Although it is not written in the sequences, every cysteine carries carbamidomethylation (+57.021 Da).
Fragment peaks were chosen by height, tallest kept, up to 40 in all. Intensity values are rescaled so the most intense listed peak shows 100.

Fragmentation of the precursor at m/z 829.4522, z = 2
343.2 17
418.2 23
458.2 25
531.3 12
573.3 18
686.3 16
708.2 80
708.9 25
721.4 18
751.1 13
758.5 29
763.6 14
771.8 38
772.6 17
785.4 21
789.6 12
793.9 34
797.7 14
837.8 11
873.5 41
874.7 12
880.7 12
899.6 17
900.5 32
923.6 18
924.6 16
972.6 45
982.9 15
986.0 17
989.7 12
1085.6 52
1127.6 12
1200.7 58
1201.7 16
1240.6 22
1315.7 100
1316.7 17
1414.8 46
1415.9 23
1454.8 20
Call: DKVN[Deamidated]DIVDQVITIGK
Conf.: 98%
Modified residues: deamidation on N4
Calculated monoisotopic mass: 1656.8934 Da
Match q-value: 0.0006
Measured neutral mass: 1656.890 Da
Annotated peaks:
418.2 → y4
531.3 → y5 +I
758.5 → y7 +QV
873.5 → y8 +D
972.6 → y9 +V
1085.6 → y10 +I
1200.7 → y11 +D
1315.7 → y12 +N[Deamidated]
1414.8 → y13 +V
708.2 → y13²⁺
771.8 → y14²⁺ +K
343.2 → b3 +DKV
458.2 → b4 +N[Deamidated]
573.3 → b5 +D
686.3 → b6 +I
785.4 → b7 +V
900.5 → b8 +D
1127.6 → b10 +QV
1240.6 → b11 +I
1454.8 → b13 +TI
874.7 → y8 13C
1201.7 → y11 13C
1316.7 → y12 13C
1415.9 → y13 13C

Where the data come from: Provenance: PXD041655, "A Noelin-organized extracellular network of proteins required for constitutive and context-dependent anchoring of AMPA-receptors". The study covers Mus musculus and Rattus norvegicus. Recorded for this sample: method: Orbitrap Elite, nanoLC-MS/MS, CID top-10, positive; genotype: Noelin-1/2/3 triple knockout; treatment: affinity purification with anti-GluA1-4 antibody mix. Digestion enzyme: trypsin. Method used for fragmentation: CID. Fragment masses are of low resolution, good to about 0.5 m/z.